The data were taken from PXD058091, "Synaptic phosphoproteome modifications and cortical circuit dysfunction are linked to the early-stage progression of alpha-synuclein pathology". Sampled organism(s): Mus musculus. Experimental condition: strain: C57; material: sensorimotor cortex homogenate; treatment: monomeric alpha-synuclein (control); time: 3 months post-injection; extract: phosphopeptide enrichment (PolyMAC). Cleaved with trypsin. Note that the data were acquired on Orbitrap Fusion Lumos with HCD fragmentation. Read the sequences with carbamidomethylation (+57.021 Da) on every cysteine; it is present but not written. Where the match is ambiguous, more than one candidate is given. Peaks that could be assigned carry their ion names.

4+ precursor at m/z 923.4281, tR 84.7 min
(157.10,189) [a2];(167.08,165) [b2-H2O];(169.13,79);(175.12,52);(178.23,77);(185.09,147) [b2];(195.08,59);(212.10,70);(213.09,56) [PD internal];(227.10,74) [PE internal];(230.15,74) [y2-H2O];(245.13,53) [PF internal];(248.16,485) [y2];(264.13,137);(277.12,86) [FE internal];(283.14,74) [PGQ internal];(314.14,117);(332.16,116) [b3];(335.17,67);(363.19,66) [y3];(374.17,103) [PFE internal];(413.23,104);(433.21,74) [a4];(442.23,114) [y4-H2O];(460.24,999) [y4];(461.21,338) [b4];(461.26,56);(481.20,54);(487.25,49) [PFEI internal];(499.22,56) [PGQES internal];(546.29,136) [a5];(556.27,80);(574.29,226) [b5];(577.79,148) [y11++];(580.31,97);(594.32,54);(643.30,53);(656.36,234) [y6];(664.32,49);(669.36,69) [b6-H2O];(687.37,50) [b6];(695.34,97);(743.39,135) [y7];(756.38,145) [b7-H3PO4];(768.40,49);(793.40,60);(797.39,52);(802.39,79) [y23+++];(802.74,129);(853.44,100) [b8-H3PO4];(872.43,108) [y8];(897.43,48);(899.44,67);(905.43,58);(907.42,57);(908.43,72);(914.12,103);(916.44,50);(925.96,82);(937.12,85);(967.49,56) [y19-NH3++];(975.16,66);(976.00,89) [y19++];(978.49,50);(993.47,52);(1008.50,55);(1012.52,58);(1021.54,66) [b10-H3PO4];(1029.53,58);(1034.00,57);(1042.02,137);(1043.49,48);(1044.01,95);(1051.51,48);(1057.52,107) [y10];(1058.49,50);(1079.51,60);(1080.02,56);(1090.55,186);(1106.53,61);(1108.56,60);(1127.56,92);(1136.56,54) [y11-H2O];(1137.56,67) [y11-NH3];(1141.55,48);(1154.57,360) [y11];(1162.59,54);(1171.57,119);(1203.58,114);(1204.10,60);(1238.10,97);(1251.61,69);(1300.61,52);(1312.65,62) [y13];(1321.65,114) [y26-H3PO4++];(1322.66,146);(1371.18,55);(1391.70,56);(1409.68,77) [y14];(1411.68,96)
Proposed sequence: SPFEIIS[Phospho]PPAS[Phospho]PPEMTGQRVPSAPGQESPVPDTK
Estimated probability: 0.95
Elemental formula: C155H246N40O58P2S; Calculated mass: 3689.6726 Da; Error: +2.9 ppm; Share of listed intensity explained: 56%; Protein match: Microtubule-associated protein 1A (Map1a, Q9QYR6); Residues: 1762-1795; Species: Mus musculus; Order not fixed by the main ion series: S1-P2, S7-S11, P12-M15, T16-V20, S22-A23, G25-Q26, P29-V30, T33-K34